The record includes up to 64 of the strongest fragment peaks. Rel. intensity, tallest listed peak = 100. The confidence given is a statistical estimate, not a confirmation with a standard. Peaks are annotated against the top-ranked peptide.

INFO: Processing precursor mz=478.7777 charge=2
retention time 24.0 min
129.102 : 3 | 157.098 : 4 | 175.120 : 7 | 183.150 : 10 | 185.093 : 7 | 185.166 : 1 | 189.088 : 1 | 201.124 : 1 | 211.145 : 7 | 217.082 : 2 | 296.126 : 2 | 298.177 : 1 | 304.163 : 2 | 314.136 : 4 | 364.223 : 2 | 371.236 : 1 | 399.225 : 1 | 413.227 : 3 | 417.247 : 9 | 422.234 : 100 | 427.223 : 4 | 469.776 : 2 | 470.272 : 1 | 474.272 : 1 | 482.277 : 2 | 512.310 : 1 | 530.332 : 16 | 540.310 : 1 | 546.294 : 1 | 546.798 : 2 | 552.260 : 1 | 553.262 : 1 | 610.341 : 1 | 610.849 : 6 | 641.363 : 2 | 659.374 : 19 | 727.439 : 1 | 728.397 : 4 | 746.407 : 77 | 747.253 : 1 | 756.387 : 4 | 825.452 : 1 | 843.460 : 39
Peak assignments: 175.12 (y1+) | 304.16 (y2+) | 417.25 (y3+) | 530.33 (y4+) | 659.37 (y5+) | 746.41 (y6+) | 843.46 (y7+) | 422.23 (y7++) | 211.15 (b2+) | 298.18 (b3+) | 427.22 (b4+) | 540.31 (b5+) | 641.36 (y5-H2O+) | 728.40 (y6-H2O+) | 825.45 (y7-H2O+) | 413.23 (y7-H2O++) | 183.15 (a2+) | 399.23 (a4+) | 512.31 (a5+) | 157.10 (internal PS-CO) | 185.09 (internal PS) | 189.09 (internal SE-CO) | 217.08 (internal SE) | 296.13 (internal PSE-H2O) | 314.14 (internal PSE)
Interpretation: LPSELLER
Match confidence: firm, 99%
Not ruled out: none in contention
PTMs: none
Molecular formula: C42H73N11O14
Calculated monoisotopic mass: 955.5338 Da
Bond coverage: 7 of 7
Source protein: GMP synthase [glutamine-hydrolyzing] (guaA, Q72D86)
Stretches of unproven order: none

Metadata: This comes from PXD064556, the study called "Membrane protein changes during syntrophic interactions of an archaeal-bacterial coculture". The study covers Nitratidesulfovibrio vulgaris str. Hildenborough and Methanococcus maripaludis S2. Proteolytic enzyme: trypsin. Precursors were fragmented using HCD; instrument: Orbitrap Exploris 480.